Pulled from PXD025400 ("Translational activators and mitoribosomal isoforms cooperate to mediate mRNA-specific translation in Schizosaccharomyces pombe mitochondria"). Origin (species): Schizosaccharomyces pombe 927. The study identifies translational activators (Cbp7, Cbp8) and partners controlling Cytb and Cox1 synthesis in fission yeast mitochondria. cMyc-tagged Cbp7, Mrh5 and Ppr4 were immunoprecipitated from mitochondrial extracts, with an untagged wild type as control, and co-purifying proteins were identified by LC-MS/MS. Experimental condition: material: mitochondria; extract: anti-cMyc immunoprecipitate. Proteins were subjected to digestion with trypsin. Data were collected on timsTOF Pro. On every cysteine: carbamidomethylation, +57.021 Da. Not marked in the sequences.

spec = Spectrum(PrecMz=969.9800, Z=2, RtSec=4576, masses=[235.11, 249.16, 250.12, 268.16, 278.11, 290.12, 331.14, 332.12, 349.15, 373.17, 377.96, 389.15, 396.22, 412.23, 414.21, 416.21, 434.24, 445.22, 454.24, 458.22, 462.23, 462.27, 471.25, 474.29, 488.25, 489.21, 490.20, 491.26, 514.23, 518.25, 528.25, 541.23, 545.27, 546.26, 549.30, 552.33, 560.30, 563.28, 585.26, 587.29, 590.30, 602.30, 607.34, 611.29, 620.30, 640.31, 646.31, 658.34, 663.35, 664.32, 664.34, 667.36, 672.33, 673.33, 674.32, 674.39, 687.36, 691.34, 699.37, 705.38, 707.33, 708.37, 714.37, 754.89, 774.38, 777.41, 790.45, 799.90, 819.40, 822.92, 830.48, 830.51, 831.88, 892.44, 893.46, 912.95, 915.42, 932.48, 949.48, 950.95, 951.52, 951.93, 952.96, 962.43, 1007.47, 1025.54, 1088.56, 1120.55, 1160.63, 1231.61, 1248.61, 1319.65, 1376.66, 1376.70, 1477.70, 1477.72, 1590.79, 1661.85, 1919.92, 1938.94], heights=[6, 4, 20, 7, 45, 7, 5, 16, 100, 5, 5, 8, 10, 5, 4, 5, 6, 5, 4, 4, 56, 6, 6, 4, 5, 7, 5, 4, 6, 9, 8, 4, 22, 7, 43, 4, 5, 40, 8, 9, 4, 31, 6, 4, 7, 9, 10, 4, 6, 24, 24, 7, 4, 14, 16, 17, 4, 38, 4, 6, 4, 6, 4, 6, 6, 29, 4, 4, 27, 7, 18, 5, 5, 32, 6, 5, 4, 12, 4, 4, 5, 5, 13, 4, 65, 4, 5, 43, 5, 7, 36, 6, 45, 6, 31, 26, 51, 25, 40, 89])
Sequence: NYALTGAQLDDLDSSSLR (firm, 99%)
Modified residues: none
Formula: C81H131N23O32
Cleavages seen: 14 of 17
Protein match: Calcium-transporting ATPase 1 (pmr1, O59868)
Location: 574-591
Organism: Schizosaccharomyces pombe
Residues whose order the peaks leave open: S15-R18
Peak assignments: 250.12: a2 | 278.11: b2 | 331.14: b3-H2O | 332.12: b3-NH3 | 349.15: b3 | 434.24: a4 | 462.23: b4 | 462.27: y4 | 545.27: b5-H2O | 546.26: b5-NH3 | 549.30: y5 | 563.28: b5 | 602.30: b6-H2O | 620.30: b6 | 646.31: y6-H2O | 663.35: a7 | 664.32: y6 | 673.33: b7-H2O | 674.32: b7-NH3 | 691.34: b7 | 777.41: y7 | 819.40: b8 | 892.44: y8 | 912.95: y17²⁺ | 932.48: b9 | 1007.47: y9 | 1120.55: y10 | 1248.61: y11 | 1319.65: y12 | 1376.66: y13 | 1477.72: y14 | 1590.79: y15 | 1661.85: y16 | 1938.94: precursor